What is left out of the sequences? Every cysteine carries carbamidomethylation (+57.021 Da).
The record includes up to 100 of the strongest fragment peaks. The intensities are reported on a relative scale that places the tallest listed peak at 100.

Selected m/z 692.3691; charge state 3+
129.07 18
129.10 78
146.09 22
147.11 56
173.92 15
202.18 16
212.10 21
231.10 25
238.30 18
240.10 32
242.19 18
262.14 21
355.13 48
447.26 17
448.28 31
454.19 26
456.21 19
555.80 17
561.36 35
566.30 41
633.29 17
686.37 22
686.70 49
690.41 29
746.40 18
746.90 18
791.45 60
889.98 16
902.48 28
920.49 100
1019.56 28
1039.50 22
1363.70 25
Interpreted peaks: y8+ at 920.49, y1-H2O+ at 129.10, y7+ at 791.45, y1+ at 147.11, precursor-NH3+++ at 686.70, b3-NH3+ at 355.13, b5-H2O+ at 566.30, y5+ at 561.36, b2-NH3+ at 240.10, y4+ at 448.28, y6+ at 690.41, y9+ at 1019.56, y8-H2O+ at 902.48, b4-NH3+ at 454.19, y12+ at 1363.70, internal TE at 231.10, precursor-H2O+++ at 686.37, b9-NH3+ at 1039.50, y2-H2O+ at 242.19, y13++ iso1 at 746.90, y13++ at 746.40
Possible sequences:
#1 QQDVIKTENVETEISTIK (prob. 0.99)
Theoretical neutral mass: 2074.0794 Da; Precursor mass error: +2.9 ppm; Backbone bonds with an ion: 9 of 17; From protein: E3 ubiquitin-protein ligase RBBP6 isoform X1 (LOC113491973, A0A7E5V9P8); Protein positions: 1236-1253

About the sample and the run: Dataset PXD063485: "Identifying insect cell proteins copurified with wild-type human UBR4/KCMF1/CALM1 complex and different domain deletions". The sample was prepared from Trichoplusia ni. Conditions of this sample: strain: High Five cells; material: purified recombinant human UBR4/KCMF1/CALM1 complex with copurified insect proteins; extract: HisTrap affinity and size-exclusion purification. enzyme=trypsin. Acquired on Orbitrap Exploris 480 with HCD.